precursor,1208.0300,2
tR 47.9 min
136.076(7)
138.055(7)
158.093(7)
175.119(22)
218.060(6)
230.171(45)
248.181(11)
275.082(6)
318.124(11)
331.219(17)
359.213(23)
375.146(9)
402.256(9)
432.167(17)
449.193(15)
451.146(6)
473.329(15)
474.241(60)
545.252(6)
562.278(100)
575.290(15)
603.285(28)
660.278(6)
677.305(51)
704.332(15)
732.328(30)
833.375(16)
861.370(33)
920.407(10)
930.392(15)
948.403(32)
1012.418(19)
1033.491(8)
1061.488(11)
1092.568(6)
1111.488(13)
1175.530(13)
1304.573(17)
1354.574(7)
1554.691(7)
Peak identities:
y1 +R: 175.119
y4 +GGC(+57.02): 449.193
y5 +I: 562.278
y6 +D: 677.305
y9 +GYD: 1012.418
y10 +V: 1111.488
y12 +NE: 1354.574
y14 +SL: 1554.691
b1 +(+229.16)-E: 359.213
b2 +D: 474.241
b3 +E: 603.285
b4 +E: 732.328
b5 +E: 861.370
b6 +S: 948.403
b7 +L: 1061.488
b8 +N: 1175.530
b9 +E: 1304.573
y1-NH3: 158.093
y2-NH3: 318.124
y3-NH3: 375.146
y4-NH3: 432.167
y5-NH3: 545.252
y6-NH3: 660.278
b6-H2O: 930.392
a1: 331.219
a3: 575.290
a4: 704.332
a5: 833.375
a6: 920.407
a7: 1033.491
int. GC(+57.02): 218.060
int. GGC(+57.02): 275.082
int. GYDD: 451.146
immonium Y: 136.076
tag ion: 230.171
Leading candidate: (+229.16)-EDEEESLNEVGYDDIGGC(+57.02)R (confidence 99%)
Monoisotopic mass: 2414.0383 Da; Matched intensity: 94%; Backbone bonds with an ion: 14 of 18; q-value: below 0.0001; From protein: Transitional endoplasmic reticulum ATPase (Vcp, Q01853); Protein positions: 192-210; Taxon: Mus musculus; Measured neutral mass: 2414.045 Da; Order not shown by the fragments: G11-D13, G16-C18

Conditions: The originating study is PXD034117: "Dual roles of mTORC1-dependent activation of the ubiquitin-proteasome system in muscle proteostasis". Sample: Mus musculus. The sample: material: skeletal muscle. The digesting enzyme was trypsin. The mass spectrometer was Q Exactive HF.